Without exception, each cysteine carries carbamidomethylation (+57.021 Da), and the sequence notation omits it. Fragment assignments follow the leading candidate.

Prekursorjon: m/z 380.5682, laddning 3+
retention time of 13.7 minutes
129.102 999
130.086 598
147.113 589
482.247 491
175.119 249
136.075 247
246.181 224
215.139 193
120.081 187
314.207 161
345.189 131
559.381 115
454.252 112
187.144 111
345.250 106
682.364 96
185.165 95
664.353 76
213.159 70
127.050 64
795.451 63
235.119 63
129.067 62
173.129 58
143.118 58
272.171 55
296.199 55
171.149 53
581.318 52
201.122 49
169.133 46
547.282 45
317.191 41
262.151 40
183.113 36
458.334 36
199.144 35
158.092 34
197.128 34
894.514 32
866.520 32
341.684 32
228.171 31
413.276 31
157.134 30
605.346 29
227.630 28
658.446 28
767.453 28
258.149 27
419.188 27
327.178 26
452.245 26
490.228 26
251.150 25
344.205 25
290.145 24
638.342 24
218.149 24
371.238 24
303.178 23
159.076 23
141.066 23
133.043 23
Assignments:
y1-H2O: 129.102
y1-NH3: 130.086
y1: 147.113
VV-CO internal: 171.149
y3(2+): 173.129
VT-H2O internal: 183.113
IV-CO internal: 185.165
TI-CO internal: 187.144
TI-H2O internal: 197.128
VV internal: 199.144
VT internal: 201.122
IV internal: 213.159
TI internal: 215.139
y2-H2O: 228.171
y2: 246.181
VTI-H2O internal: 296.199
VTI internal: 314.207
a3: 317.191
b3-H2O: 327.178
b6(2+): 341.684
b3: 345.189
y3: 345.250
VTIV internal: 413.276
a4: 454.252
y4: 458.334
b4: 482.247
y5: 559.381
b5: 581.318
y6: 658.446
b6-H2O: 664.353
b6: 682.364
a7: 767.453
b7: 795.451
a8: 866.520
b8: 894.514
Top candidate: RTSHVTIVVK
Estimated confidence: 0.99
Mods: none; Monoisotopic mass: 1138.6822 Da; Precursor mass error: +0.5 ppm; Matched intensity: 76%; Backbone bonds with an ion: 7 of 9; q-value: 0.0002; Measured neutral mass: 1138.683 Da; Residues the ladder does not order: R1-S3

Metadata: The digest was prepared with trypsin. Measured on Q Exactive HF (HCD).